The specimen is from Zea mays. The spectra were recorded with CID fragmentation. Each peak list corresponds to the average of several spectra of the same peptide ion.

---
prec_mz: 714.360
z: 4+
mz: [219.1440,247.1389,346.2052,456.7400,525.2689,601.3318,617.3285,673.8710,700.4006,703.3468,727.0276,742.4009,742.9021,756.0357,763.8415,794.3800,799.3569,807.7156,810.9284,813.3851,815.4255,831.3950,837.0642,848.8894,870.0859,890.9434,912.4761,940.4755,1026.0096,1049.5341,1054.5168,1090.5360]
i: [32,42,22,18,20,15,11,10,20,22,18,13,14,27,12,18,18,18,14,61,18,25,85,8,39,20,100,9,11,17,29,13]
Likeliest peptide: VFVAGDSAGGNVC(+57.02)HHLAIHPDVVQAQR
Certainty: 0.99
Modified residues: carbamidomethylation on C13 | Calculated mass: 2853.4093 Da | Bond coverage: 19 of 26 | Order not shown by the fragments: V1-F2, G10-N11, A17-I18, V23-R27
Peak identities: 601.3318 = y5, 700.4006 = y6, 815.4255 = y7, 912.4761 = y8, 456.7400 = y8++, 1049.5341 = y9, 525.2689 = y9++, 617.3285 = y11++, 673.8710 = y12++, 742.4009 = y13++, 810.9284 = y14++, 890.9434 = y15++, 940.4755 = y16++, 1026.0096 = y18++, 1054.5168 = y19++, 703.3468 = y19+++, 727.0276 = y20+++, 756.0357 = y21+++, 794.3800 = y22+++, 813.3851 = y23+++, 837.0642 = y24+++, 870.0859 = y25+++, 247.1389 = b2, 346.2052 = b3, 219.1440 = a2, 742.9021 = y13++ iso1